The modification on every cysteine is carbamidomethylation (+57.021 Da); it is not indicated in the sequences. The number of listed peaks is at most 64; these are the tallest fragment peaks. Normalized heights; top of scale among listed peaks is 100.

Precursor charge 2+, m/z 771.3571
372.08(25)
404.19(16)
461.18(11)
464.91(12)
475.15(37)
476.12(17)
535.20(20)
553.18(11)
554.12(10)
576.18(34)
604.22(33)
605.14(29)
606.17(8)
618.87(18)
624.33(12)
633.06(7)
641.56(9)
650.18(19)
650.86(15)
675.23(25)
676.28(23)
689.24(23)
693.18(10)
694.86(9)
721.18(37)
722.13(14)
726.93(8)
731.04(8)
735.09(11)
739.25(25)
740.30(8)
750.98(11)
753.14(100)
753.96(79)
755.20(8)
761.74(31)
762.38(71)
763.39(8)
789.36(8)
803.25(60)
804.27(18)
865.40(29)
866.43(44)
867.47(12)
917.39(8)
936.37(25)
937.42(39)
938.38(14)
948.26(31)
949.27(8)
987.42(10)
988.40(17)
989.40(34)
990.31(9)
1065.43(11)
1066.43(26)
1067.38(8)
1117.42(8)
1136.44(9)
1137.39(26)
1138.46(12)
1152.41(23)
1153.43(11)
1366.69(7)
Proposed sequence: ELM[+15.9949]YWNLDNTAR, 99%
Mods: oxidation on M3
Molecular formula: C67H100N18O22S
Calculated mass: 1540.6980 Da
Mass error: +1.0 ppm
Share of listed intensity explained: 36%
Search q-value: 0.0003
Measured neutral mass: 1540.700 Da
Explained peaks: [(372.08, "b3-H2O"), (461.18, "y4"), (535.20, "b4-H2O"), (553.18, "b4"), (576.18, "y5"), (650.18, "y10 2+"), (689.24, "y6"), (721.18, "b5-H2O"), (722.13, "b5-H2O isotope"), (739.25, "b5"), (740.30, "b5 isotope"), (762.38, "parent-H2O 2+"), (803.25, "y7"), (804.27, "y7 isotope"), (948.26, "b7-H2O"), (989.40, "y8"), (990.31, "y8 isotope"), (1152.41, "y9"), (1153.43, "y9 isotope")]

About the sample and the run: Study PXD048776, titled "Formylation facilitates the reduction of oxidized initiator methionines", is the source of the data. Sample organism: Escherichia coli. The sample: method: C18 nanoLC, Orbitrap Fusion Lumos, positive mode, DDA CID. The protease here was trypsin. Tandem mass spectra were obtained by CID. Low-resolution MS/MS; allow 0.5 m/z on fragment masses.